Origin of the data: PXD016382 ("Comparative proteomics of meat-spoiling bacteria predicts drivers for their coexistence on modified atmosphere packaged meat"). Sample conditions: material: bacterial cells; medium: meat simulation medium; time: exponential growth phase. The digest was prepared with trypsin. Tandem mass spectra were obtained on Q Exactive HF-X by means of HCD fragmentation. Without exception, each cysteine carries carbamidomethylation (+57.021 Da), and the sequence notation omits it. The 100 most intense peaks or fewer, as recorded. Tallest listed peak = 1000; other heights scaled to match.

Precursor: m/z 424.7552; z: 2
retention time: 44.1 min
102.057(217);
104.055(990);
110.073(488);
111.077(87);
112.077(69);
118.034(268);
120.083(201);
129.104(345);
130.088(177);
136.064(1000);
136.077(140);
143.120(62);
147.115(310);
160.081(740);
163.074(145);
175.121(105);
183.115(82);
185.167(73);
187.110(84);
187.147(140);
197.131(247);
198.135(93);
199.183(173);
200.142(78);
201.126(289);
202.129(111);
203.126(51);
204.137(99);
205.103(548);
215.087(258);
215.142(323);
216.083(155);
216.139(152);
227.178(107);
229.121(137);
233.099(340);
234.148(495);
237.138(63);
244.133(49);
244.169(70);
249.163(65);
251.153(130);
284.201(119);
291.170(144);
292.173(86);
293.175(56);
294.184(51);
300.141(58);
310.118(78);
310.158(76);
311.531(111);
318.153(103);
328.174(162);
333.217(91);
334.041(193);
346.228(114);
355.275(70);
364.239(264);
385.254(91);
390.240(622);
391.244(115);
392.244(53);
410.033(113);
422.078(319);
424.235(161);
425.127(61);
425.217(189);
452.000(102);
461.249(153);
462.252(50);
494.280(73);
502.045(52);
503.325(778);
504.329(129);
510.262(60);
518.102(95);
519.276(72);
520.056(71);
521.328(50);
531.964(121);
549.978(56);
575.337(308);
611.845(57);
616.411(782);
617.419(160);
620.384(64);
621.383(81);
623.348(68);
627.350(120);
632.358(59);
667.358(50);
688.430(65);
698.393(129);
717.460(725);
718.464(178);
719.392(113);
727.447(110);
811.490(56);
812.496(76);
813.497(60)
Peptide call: MTILGVSK (0.99)
PTMs: none
Molecular formula: C37H69N9O11S
Calculated mass: 847.4837 Da
Share of listed intensity explained: 42%
Order not shown by the fragments: none
What each peak is: M immonium 104.055 | y1-H2O 129.104 | y1-NH3 130.088 | y1 147.115 | y4-NH3(2+) 187.110 | a2 205.103 | b2-H2O 215.087 | y2-H2O 216.139 | b2 233.099 | y2 234.148 | int GVS 244.133 | int ILG 284.201 | b3-H2O 328.174 | y3 333.217 | y4 390.240 | y4+i 391.244 | y4+2i 392.244 | y5 503.325 | y5+i 504.329 | y6 616.411 | y6+i 617.419 | y7 717.460 | y7+i 718.464